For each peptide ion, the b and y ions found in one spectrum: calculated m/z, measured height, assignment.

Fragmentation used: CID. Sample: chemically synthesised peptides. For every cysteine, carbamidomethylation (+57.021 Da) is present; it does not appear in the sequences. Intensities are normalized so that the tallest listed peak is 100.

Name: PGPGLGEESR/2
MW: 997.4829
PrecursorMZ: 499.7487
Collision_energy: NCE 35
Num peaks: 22
155.081 3 b2
175.119 1 y1
252.134 1 b3
262.151 13 y2
289.132 1 y5++
309.156 3 b4
345.674 1 y6++
374.185 1 y7++
391.194 4 y3
422.240 12 b5
422.712 100 y8++
451.222 16 y9++
479.261 1 b6
520.236 3 y4
577.258 31 y5
608.304 3 b7
690.342 6 y6
737.346 11 b8
747.363 6 y7
824.378 1 b9
844.416 12 y8
901.437 9 y9

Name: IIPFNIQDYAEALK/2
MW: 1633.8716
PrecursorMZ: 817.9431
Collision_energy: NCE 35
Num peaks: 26
260.197 1 y2
324.228 1 b3
331.234 1 y3
460.277 1 y4
471.297 1 b4
531.314 1 y5
582.798 1 y10++
585.340 1 b5
656.333 1 y11++
694.377 1 y6
698.424 1 b6
704.859 100 y12++
761.401 1 y13++
809.404 1 y7
826.482 1 b7
937.463 3 y8
941.509 1 b8
1050.547 1 y9
1104.572 1 b9
1164.589 1 y10
1175.609 1 b10
1304.652 1 b11
1311.658 1 y11
1375.689 1 b12
1408.711 4 y12
1488.773 1 b13

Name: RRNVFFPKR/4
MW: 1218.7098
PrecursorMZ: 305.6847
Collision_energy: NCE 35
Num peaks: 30
88.063 1 y1++
143.089 1 b3+++
152.111 1 y2++
157.108 5 b2++
175.119 32 y1
176.112 3 b4+++
183.117 1 y4+++
200.637 21 y3++
214.130 5 b3++
232.139 1 y5+++
263.664 23 b4++
265.162 1 y6+++
274.157 5 b6+++
274.171 5 y4++
306.508 1 b7+++
313.210 1 b2
337.198 100 b5++
347.705 8 y5++
355.210 11 y8+++
397.240 34 y6++
400.267 46 y3
410.732 57 b6++
427.252 1 b3
454.261 2 y7++
459.259 2 b7++
526.321 1 b4
532.312 1 y8++
547.335 3 y4
673.389 1 b5
694.404 1 y5

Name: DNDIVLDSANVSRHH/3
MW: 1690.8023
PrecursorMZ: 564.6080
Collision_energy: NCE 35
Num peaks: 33
225.122 1 y3++
230.077 7 b2
293.136 1 y2
318.172 1 y5++
345.104 21 b3
375.194 2 y6++
410.712 1 y7++
449.237 1 y3
454.228 6 y8++
458.188 17 b4
511.742 12 y9++
536.269 4 y4
557.257 1 b5
568.284 3 y10++
617.818 100 y11++
635.337 2 y5
670.341 3 b6
674.360 56 y12++
700.344 1 b13++
731.873 77 y13++
749.380 1 y6
768.874 17 b14++
785.368 1 b7
788.895 1 y14++
820.417 1 y7
872.400 1 b8
907.449 1 y8
943.437 1 b9
1022.476 1 y9
1057.480 1 b10
1156.548 1 b11
1234.629 1 y11
1399.681 1 b13

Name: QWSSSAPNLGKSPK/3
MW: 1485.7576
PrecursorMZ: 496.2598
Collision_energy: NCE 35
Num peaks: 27
147.113 1 y1
166.102 1 y3++
230.150 1 y4++
244.166 1 y2
315.145 4 b2
315.203 4 y6++
331.198 4 y3
372.224 1 y7++
402.177 2 b3
420.751 42 y8++
456.269 29 y9++
459.293 2 y4
499.785 3 y10++
516.314 9 y5
543.301 41 y11++
576.241 1 b5
586.817 100 y12++
622.307 2 b12++
629.398 16 y6
647.278 1 b6
670.833 5 b13++
679.857 5 y13++
743.441 2 y7
744.331 1 b7
840.494 4 y8
858.374 1 b8
998.563 1 y10

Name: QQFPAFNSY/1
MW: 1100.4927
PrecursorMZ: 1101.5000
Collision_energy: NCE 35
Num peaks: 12
383.156 1 y3
404.193 1 b3
501.246 1 b4
530.225 3 y4
572.283 2 b5
601.262 1 y5
698.314 100 y6
719.351 8 b6
833.394 7 b7
845.383 48 y7
920.426 13 b8
973.441 1 y8